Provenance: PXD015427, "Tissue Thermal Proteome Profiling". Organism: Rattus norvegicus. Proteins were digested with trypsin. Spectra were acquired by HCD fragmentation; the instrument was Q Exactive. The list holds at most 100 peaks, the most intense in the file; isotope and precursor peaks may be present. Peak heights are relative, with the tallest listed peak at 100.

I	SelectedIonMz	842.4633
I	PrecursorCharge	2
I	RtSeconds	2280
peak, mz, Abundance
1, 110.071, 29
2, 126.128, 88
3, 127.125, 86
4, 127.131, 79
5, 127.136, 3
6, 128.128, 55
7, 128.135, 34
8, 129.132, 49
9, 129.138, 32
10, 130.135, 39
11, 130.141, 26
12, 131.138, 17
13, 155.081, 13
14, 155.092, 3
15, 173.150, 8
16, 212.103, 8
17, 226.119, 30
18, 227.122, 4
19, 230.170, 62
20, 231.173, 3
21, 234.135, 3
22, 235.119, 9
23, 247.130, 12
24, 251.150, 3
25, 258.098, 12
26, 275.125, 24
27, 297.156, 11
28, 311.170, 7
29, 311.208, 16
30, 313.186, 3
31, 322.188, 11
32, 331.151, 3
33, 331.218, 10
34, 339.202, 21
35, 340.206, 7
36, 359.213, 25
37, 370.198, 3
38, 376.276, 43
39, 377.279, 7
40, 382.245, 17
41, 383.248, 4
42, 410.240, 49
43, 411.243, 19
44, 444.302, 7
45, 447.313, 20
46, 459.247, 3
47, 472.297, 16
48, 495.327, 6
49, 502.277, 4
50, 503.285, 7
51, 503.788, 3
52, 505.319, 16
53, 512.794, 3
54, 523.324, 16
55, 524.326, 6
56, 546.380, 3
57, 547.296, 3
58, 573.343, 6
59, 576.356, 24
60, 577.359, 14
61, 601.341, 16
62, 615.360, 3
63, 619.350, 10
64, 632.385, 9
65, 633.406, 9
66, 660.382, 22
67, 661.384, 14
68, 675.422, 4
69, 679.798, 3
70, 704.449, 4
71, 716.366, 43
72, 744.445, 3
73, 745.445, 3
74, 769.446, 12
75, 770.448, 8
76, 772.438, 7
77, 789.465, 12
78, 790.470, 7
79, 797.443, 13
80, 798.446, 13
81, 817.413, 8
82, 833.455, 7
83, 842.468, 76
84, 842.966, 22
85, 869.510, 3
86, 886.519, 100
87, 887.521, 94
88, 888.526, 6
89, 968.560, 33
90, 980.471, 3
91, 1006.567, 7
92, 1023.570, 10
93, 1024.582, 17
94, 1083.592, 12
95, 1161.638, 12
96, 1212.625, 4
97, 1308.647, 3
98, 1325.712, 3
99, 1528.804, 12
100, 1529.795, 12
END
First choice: [+229.1629]-EIEN[+0.9840]TYASVAK[+229.1629]
P(correct): 99%
Calculated monoisotopic mass: 1682.9133 Da
Matched intensity: 53%
Cleavages seen: 10 of 10
Organism: Rattus norvegicus
Residues the ladder does not order: none
Marked peaks: 126.128 reporter ion, 127.125 reporter ion, 127.131 reporter ion, 127.136 reporter ion, 128.128 reporter ion, 128.135 reporter ion, 129.132 reporter ion, 129.138 reporter ion, 130.135 reporter ion, 130.141 reporter ion, 131.138 reporter ion, 230.170 whole tag, 231.173 whole tag 13C, 331.218 a1, 359.213 b1, 376.276 y1, 377.279 y1 13C, 444.302 a2, 447.313 y2, 472.297 b2, 546.380 y3, 573.343 a3, 601.341 b3, 633.406 y4, 704.449 y5, 716.366 b4, 817.413 b5, 833.455 precursor-H2O++, 842.468 precursor++, 842.966 precursor++ 13C, 968.560 y7, 980.471 b6, 1083.592 y8, 1212.625 y9, 1308.647 b10, 1325.712 y10